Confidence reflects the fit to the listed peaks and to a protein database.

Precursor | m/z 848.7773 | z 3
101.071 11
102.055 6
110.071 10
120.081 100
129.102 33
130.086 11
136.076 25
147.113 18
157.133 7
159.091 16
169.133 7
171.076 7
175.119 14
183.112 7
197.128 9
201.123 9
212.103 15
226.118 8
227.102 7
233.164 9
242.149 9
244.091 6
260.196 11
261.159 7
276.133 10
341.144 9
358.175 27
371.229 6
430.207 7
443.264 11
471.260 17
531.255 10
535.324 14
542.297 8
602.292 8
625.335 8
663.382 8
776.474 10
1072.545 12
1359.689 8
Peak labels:
- 101.071: immonium Q
- 102.055: immonium E
- 120.081: immonium F
- 129.102: y1-H2O
- 130.086: y1-NH3
- 147.113: y1
- 159.091: immonium W
- 183.112: a2
- 212.103: internal-PN
- 233.164: internal-FL-CO
- 242.149: internal-LQ
- 244.091: internal-NE
- 260.196: y2
- 261.159: internal-FL
- 276.133: internal-QF
- 341.144: internal-PNE
- 358.175: b3
- 371.229: y3-NH3
- 430.207: internal-WKD
- 443.264: a4
- 471.260: b4
- 531.255: internal-TWKD
- 535.324: y4
- 542.297: b5
- 625.335: b6-H2O
- 663.382: y5
- 1072.545: b9
- 1359.689: y11
Candidate: [Gln->pyro-Glu]-QVFLATWKDIPNENELQFQIK [0.99]
Theoretical neutral mass: 2543.3060 Da | Mass error: +1.6 ppm | Cleavages seen: 9 of 20 | Protein's organism: Homo sapiens | Residues the ladder does not order: Q1-F3, T6-D9, P11-L16, F18-Q19

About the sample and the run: Material from Homo sapiens was analysed. Experimental condition: strain: HUVEC (primary human umbilical vein endothelial cells); material: endothelial cells; treatment: interleukin 1-beta; extract: cytoplasmic fraction; method: Q Exactive, data-dependent acquisition, label-free. Digestion was done with trypsin. Acquired with HCD fragmentation.